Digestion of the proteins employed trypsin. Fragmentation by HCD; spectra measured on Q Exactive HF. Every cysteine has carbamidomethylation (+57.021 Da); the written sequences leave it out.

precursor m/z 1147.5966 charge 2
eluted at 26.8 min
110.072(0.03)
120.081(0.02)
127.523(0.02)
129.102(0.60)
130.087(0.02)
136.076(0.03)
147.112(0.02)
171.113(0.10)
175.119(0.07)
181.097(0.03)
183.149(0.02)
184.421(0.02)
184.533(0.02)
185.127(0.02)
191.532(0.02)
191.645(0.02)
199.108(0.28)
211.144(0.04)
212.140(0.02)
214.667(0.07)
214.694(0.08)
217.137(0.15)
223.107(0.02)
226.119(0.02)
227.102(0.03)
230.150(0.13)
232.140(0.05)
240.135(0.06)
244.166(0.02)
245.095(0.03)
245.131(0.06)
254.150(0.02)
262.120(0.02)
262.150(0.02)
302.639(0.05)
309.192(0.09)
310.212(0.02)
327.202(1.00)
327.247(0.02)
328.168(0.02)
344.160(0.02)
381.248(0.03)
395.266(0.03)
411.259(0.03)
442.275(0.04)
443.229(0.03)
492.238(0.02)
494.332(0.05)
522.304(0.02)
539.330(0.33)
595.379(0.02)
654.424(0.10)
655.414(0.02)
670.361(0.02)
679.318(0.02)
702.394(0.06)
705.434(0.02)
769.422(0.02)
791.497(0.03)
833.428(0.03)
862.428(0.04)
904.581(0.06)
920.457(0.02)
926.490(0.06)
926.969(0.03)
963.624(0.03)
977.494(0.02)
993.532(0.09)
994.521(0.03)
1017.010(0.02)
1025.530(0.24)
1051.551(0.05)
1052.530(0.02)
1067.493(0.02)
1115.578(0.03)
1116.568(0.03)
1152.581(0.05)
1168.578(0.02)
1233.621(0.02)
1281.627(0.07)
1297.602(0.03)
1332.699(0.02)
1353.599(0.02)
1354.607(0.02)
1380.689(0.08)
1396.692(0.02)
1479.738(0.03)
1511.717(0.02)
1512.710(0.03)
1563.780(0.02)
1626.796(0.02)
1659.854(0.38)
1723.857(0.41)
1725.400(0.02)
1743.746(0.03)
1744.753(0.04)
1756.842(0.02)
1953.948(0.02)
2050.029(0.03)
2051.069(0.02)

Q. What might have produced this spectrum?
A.
1. MIPTKPM(+15.99)VVETFAMYPPLGR, 99%

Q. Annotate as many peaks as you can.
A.
- 120.081: F immonium
- 136.076: Y immonium
- 175.119: y1
- 217.137: a2
- 232.140: y2
- 245.131: b2
- 309.192: int(PTK-H2O)
- 327.202: int(PTK)
- 442.275: y4
- 443.229: b4
- 522.304: y5-NH3
- 539.330: y5
- 670.361: int(PTKPM(+15.99)V)
- 702.394: y6
- 833.428: y7
- 862.428: y15^2
- 926.490: y16^2
- 926.969: b16^2
- 993.532: y18-CH4SO^2
- 1017.010: y18-NH3^2
- 1025.530: y18^2
- 1051.551: y9
- 1152.581: y10
- 1281.627: y11
- 1380.689: y12
- 1479.738: y13
- 1626.796: y14
- 1659.854: y15-CH4SO
- 1723.857: y15
- 2050.029: y18

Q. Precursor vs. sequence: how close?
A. With a calculated m/z of 1147.5909, the error comes to +4.9 ppm.

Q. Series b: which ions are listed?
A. b2, b4 and b16.